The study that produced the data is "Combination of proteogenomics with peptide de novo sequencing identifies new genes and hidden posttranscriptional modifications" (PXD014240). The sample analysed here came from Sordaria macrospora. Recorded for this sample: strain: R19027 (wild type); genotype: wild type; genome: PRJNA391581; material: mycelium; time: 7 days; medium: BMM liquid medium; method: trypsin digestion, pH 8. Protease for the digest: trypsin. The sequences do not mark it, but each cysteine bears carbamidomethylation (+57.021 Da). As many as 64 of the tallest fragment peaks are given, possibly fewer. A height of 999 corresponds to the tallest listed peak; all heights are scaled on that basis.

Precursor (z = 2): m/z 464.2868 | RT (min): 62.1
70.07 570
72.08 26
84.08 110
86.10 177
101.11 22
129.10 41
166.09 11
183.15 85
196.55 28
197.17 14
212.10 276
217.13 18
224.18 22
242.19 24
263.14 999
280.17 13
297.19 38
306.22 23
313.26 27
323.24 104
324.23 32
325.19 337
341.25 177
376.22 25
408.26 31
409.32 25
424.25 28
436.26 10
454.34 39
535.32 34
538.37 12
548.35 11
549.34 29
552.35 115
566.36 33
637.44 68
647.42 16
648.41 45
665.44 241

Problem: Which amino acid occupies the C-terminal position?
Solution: Phenylalanine, symbol F.

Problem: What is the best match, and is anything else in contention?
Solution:
  KLVPNIPF [99%]

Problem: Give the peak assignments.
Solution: 263.14 y2, 70.07 imm(P), 325.19 int. PNI, 212.10 int. PN, 665.44 b6, 86.10 imm(L/I), 341.25 b3, 552.35 b5, 84.08 imm(K-17), 323.24 b3-18, 637.44 a6, 648.41 b6-17, 535.32 b5-17, 324.23 b3-17, 424.25 int. LVPN, 313.26 a3, 72.08 imm(V), 376.22 y3, 242.19 b2, 101.11 a1, 224.18 b2-18, 647.42 b6-18, 166.09 y1

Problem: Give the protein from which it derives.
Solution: Pyruvate carboxylase (SMACR_05967, A0A8S8ZUM7), residues 605 to 612.

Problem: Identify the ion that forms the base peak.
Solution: The peak at m/z 263.14 belongs to y2, i.e. the last 2 residues (PF), charge 1+.

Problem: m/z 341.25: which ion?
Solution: Peak at m/z 341.25, assigned b3: the first 3 residues (KLV), charge 1+.

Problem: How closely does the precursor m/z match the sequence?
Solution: The calculated value is m/z 464.2867, and the resulting error is +0.1 ppm.